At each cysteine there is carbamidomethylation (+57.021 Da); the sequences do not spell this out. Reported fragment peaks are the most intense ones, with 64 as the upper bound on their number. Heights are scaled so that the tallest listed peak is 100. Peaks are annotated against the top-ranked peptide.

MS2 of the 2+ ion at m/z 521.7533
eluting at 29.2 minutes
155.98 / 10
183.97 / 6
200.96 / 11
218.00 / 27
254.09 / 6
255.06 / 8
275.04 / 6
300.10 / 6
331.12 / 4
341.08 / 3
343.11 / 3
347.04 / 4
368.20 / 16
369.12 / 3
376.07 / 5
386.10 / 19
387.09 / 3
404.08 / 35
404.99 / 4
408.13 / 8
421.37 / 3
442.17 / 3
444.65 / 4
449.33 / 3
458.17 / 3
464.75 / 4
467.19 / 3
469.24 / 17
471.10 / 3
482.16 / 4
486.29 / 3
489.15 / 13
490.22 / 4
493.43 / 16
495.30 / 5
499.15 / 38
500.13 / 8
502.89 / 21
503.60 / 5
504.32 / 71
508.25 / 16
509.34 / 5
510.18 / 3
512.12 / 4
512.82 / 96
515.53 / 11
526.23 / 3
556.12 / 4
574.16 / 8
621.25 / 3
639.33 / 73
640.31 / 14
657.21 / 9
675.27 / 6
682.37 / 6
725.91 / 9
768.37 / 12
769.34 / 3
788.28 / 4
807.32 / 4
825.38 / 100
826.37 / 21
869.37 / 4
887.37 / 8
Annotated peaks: 155.98 y1 +H, 255.06 y2 +V, 368.20 y3 +L, 469.24 y4 +T, 526.23 y5 +G, 639.33 y6 +I, 768.37 y7 +E, 825.38 y8 +G, 493.43 y9^2 +C, 218.00 b2 +GC, 275.04 b3 +G, 404.08 b4 +E, 574.16 b6 +IG, 675.27 b7 +T, 788.28 b8 +L, 887.37 b9 +V, 508.25 y5-H2O, 621.25 y6-H2O, 807.32 y8-H2O, 200.96 b2-NH3, 386.10 b4-H2O, 499.15 b5-H2O, 556.12 b6-H2O, 657.21 b7-H2O, 869.37 b9-H2O, 376.07 a4, 489.15 a5, 512.82 parent-H2O^2, 369.12 y3 13C, 404.99 b4 13C, 500.13 b5-H2O 13C, 509.34 y5-H2O 13C, 640.31 y6 13C, 769.34 y7 13C, 826.37 y8 13C
First choice: GCGEIGTLVH - 99%
Matched intensity: 75%; Bonds covered: 9 of 9; Peptide ends: one end was not made by the enzyme

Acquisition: Experimental condition: run type: standard; material: synthetic tryptic peptide pool. Instrument = Orbitrap Fusion ETD; fragmentation = CID. Low-resolution MS/MS; allow 0.5 m/z on fragment masses. The sample consists of synthetic peptides.